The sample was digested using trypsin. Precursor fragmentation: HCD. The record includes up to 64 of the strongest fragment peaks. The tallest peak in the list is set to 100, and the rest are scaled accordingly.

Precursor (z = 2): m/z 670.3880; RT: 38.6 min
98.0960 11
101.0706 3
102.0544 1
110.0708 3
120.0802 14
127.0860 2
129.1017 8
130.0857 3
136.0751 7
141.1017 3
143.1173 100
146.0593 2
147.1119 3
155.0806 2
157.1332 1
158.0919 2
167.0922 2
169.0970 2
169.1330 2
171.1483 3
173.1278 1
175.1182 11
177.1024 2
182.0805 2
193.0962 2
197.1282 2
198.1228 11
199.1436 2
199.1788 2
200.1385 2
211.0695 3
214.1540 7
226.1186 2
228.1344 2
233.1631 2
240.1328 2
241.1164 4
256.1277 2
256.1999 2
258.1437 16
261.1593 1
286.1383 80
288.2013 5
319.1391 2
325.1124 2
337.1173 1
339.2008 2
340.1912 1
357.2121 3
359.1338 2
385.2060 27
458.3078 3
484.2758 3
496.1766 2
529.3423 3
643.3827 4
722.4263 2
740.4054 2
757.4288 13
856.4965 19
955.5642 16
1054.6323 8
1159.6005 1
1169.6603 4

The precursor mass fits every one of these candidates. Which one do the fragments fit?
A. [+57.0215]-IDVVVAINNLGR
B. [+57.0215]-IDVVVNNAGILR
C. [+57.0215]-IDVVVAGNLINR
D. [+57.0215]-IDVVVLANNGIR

[+57.0215]-IDVVVNNAGILR, option B.

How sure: high
Peak assignments:
ion	m/z
a1	143.12
y1-NH3	158.09
internal VV-CO	171.15
y1	175.12
internal VV	199.14
a2	258.14
b2	286.14
y2	288.20
a3	357.21
b3	385.21
y4	458.31
b4	484.28
y5	529.34
y6	643.38
y7-NH3	740.41
y7	757.43
y8	856.50
y9	955.56
y10	1054.63
y11	1169.66